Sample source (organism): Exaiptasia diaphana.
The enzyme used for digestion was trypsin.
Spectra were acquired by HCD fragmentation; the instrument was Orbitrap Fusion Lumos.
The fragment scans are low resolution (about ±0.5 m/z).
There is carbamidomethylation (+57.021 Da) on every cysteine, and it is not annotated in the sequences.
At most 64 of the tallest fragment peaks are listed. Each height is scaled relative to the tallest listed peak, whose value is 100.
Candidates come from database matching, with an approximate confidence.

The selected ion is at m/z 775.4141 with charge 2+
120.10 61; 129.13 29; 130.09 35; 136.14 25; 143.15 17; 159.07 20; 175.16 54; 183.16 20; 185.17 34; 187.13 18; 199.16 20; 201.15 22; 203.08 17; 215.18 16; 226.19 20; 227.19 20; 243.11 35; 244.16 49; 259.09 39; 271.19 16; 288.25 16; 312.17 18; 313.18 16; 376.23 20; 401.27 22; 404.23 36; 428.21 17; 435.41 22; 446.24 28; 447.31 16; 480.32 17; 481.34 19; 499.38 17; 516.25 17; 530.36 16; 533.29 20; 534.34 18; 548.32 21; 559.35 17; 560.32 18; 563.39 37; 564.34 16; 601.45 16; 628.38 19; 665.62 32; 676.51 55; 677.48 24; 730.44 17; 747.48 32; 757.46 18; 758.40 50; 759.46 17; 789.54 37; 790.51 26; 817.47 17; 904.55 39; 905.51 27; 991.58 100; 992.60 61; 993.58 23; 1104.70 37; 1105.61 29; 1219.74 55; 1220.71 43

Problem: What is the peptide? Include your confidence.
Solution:
* TTQDLSDILQFLR 99%

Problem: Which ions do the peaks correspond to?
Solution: Imm-F at 120.10; y1 or a2 at 175.16; b2-18 at 185.17; b2 at 203.08; y2-17 at 271.19; y2 at 288.25; b4-18 at 428.21; y3 at 435.41; b4 at 446.24; b5 at 559.35; y4 at 563.39; y4 M+1 at 564.34; b6-18 at 628.38; y5 at 676.51; y5 M+1 at 677.48; y6 at 789.54; y7 at 904.55; y7 M+1 at 905.51; y8 at 991.58; y8 M+1 at 992.60; y9 at 1104.70; y9 M+1 at 1105.61; y10 at 1219.74; y10 M+1 at 1220.71

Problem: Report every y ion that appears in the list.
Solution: y2, y3, y4, y5, y6, y7, y8, y9 and y10.

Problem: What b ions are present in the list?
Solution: b2, b4 and b5.